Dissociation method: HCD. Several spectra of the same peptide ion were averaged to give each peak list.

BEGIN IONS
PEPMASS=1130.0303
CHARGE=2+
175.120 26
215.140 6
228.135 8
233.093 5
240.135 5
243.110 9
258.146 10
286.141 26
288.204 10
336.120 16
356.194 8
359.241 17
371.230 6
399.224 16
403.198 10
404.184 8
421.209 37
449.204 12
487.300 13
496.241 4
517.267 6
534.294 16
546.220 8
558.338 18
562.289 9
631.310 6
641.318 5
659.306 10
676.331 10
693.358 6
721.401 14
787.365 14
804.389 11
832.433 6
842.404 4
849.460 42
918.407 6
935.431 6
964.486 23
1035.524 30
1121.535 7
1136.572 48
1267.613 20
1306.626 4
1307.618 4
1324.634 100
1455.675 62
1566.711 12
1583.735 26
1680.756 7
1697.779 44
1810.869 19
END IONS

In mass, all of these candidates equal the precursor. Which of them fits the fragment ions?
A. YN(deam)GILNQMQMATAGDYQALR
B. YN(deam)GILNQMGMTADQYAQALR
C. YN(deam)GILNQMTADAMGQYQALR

B fits best. Counting the matched b and y ions gives 15 for A, 22 for B and 15 for C.

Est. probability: 0.99
Peaks accounted for: 175.120 is y1; 288.204 is y2; 359.241 is y3; 487.300 is y4; 558.338 is y5; 721.401 is y6; 849.460 is y7; 964.486 is y8; 1035.524 is y9; 1136.572 is y10; 1267.613 is y11; 1324.634 is y12; 1455.675 is y13; 1583.735 is y14; 1697.779 is y15; 1810.869 is y16; 336.120 is b3; 449.204 is b4; 562.289 is b5; 676.331 is b6; 804.389 is b7; 935.431 is b8; 832.433 is y7-NH3; 1306.626 is y12-H2O; 1307.618 is y12-NH3; 1566.711 is y14-NH3; 1680.756 is y15-NH3; 659.306 is b6-NH3; 787.365 is b7-NH3; 918.407 is b8-NH3; 421.209 is a4; 534.294 is a5; 228.135 is internal-LN; 233.093 is internal-MT; 243.110 is internal-NQ; 286.141 is internal-N(deam)GI; 356.194 is internal-LNQ; 399.224 is internal-N(deam)GIL